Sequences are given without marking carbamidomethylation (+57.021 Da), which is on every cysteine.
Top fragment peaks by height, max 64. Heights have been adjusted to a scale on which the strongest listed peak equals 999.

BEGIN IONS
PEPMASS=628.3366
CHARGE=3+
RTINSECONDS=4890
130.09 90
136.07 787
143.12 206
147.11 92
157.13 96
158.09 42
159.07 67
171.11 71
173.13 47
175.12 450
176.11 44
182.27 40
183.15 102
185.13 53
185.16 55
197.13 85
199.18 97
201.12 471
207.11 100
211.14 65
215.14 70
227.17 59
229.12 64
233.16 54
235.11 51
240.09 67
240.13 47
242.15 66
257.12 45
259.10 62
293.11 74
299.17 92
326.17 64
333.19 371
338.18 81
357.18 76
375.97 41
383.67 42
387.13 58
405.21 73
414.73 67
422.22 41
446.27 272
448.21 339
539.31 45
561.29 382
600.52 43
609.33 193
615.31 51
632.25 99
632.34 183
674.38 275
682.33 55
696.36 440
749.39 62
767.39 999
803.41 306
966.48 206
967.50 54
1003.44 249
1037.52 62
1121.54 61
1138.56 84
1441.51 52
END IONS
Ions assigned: Y immonium = 136.07 | K(ac) immonium = 143.12 | y1-17 = 158.09 | int(SA) = 159.07 | y1 = 175.12 | int(IT-18) = 197.13 | int(LL-28) = 199.18 | int(LD-28) = 201.12 | a2 = 207.11 | int(IT) = 215.14 | int(LL) = 227.17 | int(LD) = 229.12 | b2 = 235.11 | int(YE) = 293.11 | int(K(ac)Q) = 299.17 | y3 = 333.19 | b3 = 405.21 | b7-18^2+ = 414.73 | y4 = 448.21 | y5 = 561.29 | b5-17 = 615.31 | b5 = 632.34 | y6 = 674.38 | b13-17^2+ = 767.39 | y7 = 803.41 | y8 = 966.48 | y9 = 1037.52 | y10-17 = 1121.54 | y10 = 1138.56
Possible peptides:
#1 SFK(ac)QVITAYELLDSAR: 55%
#2 (ac)-SFKQVITAYELLDSAR: 45%
Same sequence; the site is what is uncertain.
Measured neutral mass: 1881.988 Da

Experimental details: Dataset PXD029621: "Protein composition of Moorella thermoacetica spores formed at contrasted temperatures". The sample material stems from Moorella thermoacetica ATCC 39073. The sample: strain: ATCC 39073; material: spores; treatment: sporulation at 55 °C; medium: meat liver agar; extract: total spore protein extract. Protein cleavage by trypsin. Data were collected with HCD fragmentation on Exactive Plus.